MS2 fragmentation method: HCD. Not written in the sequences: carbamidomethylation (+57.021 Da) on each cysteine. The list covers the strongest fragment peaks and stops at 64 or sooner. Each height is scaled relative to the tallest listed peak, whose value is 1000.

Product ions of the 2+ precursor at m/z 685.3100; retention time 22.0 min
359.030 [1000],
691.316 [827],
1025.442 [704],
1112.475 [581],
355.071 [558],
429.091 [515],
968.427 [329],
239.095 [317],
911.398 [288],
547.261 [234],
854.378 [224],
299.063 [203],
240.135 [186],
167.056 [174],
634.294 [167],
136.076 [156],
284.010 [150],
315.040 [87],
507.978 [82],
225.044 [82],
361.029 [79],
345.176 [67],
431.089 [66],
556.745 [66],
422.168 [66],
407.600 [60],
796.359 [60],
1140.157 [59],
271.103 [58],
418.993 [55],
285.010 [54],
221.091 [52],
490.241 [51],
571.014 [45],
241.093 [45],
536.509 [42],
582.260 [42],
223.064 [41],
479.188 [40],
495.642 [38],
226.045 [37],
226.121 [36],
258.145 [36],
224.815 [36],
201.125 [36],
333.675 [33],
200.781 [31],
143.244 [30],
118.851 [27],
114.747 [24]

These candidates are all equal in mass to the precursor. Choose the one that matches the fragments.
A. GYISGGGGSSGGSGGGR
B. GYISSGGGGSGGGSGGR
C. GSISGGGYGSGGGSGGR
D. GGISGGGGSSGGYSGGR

Best fit: C
b and y ions that find a matching peak: 4 for A, 5 for B, 12 for C and 0 for D.

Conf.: 0.99
Ions assigned: 490.241 y6 | 547.261 y7 | 634.294 y8 | 691.316 y9 | 854.378 y10 | 911.398 y11 | 968.427 y12 | 1025.442 y13 | 1112.475 y14 | 556.745 y14++ | 258.145 b3 | 345.176 b4 | 240.135 b3-H2O | 201.125 int SI | 221.091 int GY | 136.076 immonium Y